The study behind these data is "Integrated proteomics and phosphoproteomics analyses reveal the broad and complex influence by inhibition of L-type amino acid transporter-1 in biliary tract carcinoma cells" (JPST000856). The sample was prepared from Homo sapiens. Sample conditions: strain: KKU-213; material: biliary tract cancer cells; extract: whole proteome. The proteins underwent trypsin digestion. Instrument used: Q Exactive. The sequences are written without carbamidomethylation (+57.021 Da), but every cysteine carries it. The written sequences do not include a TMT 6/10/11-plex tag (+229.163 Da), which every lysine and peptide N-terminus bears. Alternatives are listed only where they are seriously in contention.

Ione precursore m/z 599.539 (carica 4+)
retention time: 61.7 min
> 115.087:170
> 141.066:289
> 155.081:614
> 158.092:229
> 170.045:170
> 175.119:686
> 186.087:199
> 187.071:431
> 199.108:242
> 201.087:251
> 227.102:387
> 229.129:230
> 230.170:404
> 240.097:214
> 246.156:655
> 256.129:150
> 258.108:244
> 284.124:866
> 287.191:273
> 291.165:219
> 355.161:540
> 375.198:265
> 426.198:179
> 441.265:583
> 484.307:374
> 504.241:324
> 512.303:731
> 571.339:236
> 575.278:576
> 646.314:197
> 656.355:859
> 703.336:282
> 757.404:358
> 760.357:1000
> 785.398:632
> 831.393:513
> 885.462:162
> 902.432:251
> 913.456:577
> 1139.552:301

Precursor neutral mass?
By the relation M = (m/z − 1.00728) × 4, M is 2394.127 Da.

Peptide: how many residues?
It contains 24 residues.

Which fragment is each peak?
175.119	y1 +R
246.156	y2 +A
375.198	y3 +E
504.241	y4 +E
575.278	y5 +A
646.314	y6 +A
703.336	y7 +G
760.357	y8 +G
831.393	y9 +A
902.432	y10 +A
287.191	b1 +G
441.265	b3 +PG
512.303	b4 +A
656.355	b6 +SG
785.398	b7 +E
913.456	b8 +Q
1139.552	b10 +PE
158.092	y1-NH3
229.129	y2-NH3
484.307	a4
757.404	a7
885.462	a8
155.081	int. PG
186.087	int. AGG
187.071	int. GE
199.108	int. PE-CO
201.087	int. EA
227.102	int. PE
240.097	int. EQ-H2O
258.108	int. EQ
284.124	int. EPG
355.161	int. EQP
426.198	int. PGEAA
230.170	whole tag

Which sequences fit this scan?
#1 GPGASGEQPEPGEAAAGGAAEEAR [99%]

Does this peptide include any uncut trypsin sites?
No missed cleavages.